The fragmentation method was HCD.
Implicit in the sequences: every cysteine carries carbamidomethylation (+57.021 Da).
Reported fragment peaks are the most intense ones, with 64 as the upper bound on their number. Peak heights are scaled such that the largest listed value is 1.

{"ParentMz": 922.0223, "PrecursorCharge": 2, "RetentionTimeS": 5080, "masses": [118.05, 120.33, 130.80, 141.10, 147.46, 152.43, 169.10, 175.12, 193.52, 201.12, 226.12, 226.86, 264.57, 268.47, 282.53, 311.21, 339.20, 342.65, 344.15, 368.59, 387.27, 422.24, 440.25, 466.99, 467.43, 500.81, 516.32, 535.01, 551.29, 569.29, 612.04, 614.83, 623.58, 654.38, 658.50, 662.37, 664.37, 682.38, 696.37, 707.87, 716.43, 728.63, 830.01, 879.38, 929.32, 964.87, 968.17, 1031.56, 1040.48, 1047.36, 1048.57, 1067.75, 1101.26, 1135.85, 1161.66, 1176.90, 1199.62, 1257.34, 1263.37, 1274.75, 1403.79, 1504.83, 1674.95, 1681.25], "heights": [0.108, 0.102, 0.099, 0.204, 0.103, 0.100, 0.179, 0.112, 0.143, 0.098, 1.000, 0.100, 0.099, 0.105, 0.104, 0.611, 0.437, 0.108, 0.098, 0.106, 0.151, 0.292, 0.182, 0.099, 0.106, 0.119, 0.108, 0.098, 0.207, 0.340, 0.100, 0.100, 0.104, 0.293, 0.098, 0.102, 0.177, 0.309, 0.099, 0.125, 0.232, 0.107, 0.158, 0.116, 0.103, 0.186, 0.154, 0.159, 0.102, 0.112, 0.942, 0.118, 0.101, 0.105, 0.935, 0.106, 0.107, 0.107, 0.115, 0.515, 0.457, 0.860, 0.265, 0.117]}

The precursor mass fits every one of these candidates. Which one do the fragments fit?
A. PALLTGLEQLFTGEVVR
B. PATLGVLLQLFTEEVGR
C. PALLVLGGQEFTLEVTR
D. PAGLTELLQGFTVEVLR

D, which is PAGLTELLQGFTVEVLR. Compare the matched b and y ions: 4 for A, 5 for B, 3 for C and 16 for D.

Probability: 99%
Peak labels: {"175.12": "y1", "387.27": "y3", "516.32": "y4", "716.43": "y6", "1048.57": "y9", "1161.66": "y10", "1274.75": "y11", "1403.79": "y12", "1504.83": "y13", "1674.95": "y15", "169.10": "b2", "226.12": "b3", "339.20": "b4", "440.25": "b5", "569.29": "b6", "682.38": "b7", "1031.56": "y9-NH3", "422.24": "b5-H2O", "551.29": "b6-H2O", "664.37": "b7-H2O", "141.10": "a2", "311.21": "a4", "654.38": "a7", "201.12": "int TV"}